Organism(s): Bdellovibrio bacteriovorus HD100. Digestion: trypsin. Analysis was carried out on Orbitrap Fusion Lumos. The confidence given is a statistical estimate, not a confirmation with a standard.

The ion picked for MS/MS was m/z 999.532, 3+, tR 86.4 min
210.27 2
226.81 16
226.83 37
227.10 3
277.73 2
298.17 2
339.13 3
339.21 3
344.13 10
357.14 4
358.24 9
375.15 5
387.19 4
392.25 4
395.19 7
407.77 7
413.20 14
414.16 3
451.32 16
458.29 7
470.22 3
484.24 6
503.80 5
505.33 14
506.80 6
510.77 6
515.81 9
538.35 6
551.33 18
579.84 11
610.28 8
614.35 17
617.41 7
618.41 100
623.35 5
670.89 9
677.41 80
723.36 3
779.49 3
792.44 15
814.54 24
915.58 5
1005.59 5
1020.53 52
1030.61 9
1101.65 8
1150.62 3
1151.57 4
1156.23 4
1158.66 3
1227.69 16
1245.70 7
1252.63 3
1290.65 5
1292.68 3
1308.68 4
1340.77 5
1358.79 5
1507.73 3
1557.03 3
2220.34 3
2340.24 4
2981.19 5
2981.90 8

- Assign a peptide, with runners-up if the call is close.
  (+304.21)-SIIPVTDAGSIIGTDTMPMDPEK(+304.21)
Certainty: 99%

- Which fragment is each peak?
  internal-PE (227.10), internal-PVT (298.17), y3++ (339.21), internal-PMD (344.13), internal-GTDT (375.15), internal-VTDA (387.19), b1 (392.25), internal-PVTD (413.20), y1 (451.32), internal-PVTDA (484.24), b2 (505.33), y6++ (510.77), b3 (618.41), y3 (677.41), y4 (792.44), b5 (814.54), b6 (915.58), y6 (1020.53), b7 (1030.61), b8 (1101.65), y7 (1151.57), b9 (1158.66), b10-H2O (1227.69), b10 (1245.70), y8 (1252.63), b11-H2O (1340.77), b11 (1358.79)

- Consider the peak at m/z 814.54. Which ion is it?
  Assignment for m/z 814.54: b5, i.e. the first 5 residues (SIIPV), charge 1+.

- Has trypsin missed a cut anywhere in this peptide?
  Missed sites: 0.

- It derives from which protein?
  Acetyl-CoA hydrolase/transferase family protein (Bd1620, Q6MMK7), residues 188 to 210.